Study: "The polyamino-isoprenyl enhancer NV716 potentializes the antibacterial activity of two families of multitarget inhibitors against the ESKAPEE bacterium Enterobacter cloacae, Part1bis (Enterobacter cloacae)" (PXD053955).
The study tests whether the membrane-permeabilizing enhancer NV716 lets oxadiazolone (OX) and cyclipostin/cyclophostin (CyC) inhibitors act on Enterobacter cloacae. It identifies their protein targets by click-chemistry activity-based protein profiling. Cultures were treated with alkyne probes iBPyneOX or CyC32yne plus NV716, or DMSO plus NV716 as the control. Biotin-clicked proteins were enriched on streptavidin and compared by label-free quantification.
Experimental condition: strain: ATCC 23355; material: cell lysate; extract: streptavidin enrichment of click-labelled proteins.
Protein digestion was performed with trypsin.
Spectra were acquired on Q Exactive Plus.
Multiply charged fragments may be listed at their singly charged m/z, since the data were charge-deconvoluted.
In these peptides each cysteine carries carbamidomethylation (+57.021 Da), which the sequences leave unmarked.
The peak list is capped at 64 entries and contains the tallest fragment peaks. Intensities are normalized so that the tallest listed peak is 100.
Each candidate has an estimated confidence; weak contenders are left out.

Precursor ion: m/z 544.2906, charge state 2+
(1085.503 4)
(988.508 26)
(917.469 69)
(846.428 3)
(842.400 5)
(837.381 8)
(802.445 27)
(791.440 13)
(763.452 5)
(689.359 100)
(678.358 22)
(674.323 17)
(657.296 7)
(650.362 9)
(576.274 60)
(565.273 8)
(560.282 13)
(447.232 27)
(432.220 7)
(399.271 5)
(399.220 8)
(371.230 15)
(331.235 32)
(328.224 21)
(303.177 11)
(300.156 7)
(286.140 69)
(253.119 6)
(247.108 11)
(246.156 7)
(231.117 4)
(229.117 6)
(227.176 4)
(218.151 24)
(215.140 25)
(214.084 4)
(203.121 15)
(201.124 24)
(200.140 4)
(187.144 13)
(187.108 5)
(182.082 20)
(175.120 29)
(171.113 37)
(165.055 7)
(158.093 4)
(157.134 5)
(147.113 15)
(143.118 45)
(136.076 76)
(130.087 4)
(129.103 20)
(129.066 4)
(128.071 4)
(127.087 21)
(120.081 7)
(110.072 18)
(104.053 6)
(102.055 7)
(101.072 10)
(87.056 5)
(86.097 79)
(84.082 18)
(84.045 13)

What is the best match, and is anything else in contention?
VADILESNAR [very strong]

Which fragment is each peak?
y1+ 175.12 | y2+ 246.16 | y4+ 447.23 | y5+ 576.27 | y6+ 689.36 | y7+ 802.45 | y8+ 917.47 | y9+ 988.51 | b2+ 171.11 | b3+ 286.14 | b4+ 399.22 | y1-NH3+ 158.09 | a2+ 143.12 | a4+ 371.23 | DI-CO internal 201.12 | IL internal 227.18 | DI internal 229.12 | ADI internal 300.16 | immonium E-H2O 84.05 | immonium L/I 86.10 | immonium N 87.06 | immonium E 102.06

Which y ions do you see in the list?
y1, y2, y4, y5, y6, y7, y8 and y9.